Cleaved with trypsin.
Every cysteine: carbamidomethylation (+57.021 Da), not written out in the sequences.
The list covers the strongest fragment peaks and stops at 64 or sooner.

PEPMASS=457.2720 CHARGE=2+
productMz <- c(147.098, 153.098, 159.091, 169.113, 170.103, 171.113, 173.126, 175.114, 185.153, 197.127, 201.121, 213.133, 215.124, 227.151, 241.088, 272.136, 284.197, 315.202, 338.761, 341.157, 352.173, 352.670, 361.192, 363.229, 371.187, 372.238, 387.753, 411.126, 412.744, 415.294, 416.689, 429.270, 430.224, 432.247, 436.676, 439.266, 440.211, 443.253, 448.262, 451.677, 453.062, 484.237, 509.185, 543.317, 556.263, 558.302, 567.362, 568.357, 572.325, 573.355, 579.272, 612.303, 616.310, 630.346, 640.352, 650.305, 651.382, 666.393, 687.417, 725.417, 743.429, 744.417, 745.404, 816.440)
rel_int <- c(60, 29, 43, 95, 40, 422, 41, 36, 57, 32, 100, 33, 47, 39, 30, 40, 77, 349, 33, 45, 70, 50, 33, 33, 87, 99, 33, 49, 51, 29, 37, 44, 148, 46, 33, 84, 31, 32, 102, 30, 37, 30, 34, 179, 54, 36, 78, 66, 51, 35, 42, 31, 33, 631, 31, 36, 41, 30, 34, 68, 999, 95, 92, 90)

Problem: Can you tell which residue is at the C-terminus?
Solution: K, lysine.

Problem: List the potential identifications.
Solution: AVLSIDPAK
Assignment confidence: 0.99

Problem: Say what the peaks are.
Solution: 171.113: b2, 201.121: y2-NH3, 284.197: b3, 315.202: y3, 412.744: y8-H2O++, 448.262: p-H2O++, 543.317: y5, 630.346: y6, 725.417: y7-H2O, 743.429: y7

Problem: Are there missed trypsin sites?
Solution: The peptide contains none.

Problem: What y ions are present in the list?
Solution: y3, y5, y6 and y7.

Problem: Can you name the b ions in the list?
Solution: b2 and b3.